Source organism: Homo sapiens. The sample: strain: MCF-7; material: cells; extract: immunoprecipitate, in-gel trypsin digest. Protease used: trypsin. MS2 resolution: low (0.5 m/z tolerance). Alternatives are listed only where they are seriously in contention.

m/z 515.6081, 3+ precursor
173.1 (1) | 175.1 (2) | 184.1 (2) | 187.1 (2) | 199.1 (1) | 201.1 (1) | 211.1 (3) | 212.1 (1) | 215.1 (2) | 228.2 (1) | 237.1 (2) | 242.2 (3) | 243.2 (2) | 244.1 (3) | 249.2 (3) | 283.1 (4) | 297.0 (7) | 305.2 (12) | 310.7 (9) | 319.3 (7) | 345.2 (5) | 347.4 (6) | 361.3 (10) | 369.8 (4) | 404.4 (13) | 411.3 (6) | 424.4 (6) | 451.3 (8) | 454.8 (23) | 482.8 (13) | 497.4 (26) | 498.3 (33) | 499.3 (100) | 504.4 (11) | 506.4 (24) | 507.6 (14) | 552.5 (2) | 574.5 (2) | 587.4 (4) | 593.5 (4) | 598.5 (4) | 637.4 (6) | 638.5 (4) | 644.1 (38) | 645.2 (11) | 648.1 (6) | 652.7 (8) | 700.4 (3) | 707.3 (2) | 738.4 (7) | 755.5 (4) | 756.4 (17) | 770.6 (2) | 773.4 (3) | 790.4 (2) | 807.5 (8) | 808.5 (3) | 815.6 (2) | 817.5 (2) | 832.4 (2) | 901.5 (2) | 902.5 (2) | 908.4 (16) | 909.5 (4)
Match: IKPNAITYGYYNK
How sure: 0.99
Could also be: none found
Elemental formula: C73H109N17O20; Calculated mass: 1543.8035 Da; Intensity explained: 37%; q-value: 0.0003; From protein: DENN domain-containing protein 4C (DENND4C, Q5VZ89); Protein's organism: Homo sapiens; Order not fixed by the main ion series: I1-K2, P3-I6, Y11-K13
Fragment matches: 424.4: y3; 587.4: y4; 644.1: y5; 807.5: y6; 404.4: y6++; 908.4: y7; 454.8: y7++; 242.2: b2; 637.4: b6; 319.3: b6++; 738.4: b7; 369.8: b7++; 901.5: b8; 451.3: b8++; 244.1: y2-NH3; 506.4: b5-H2O; 310.7: b6-NH3++ or b6-H2O++; 645.2: y5 isotope; 808.5: y6 isotope; 909.5: y7 isotope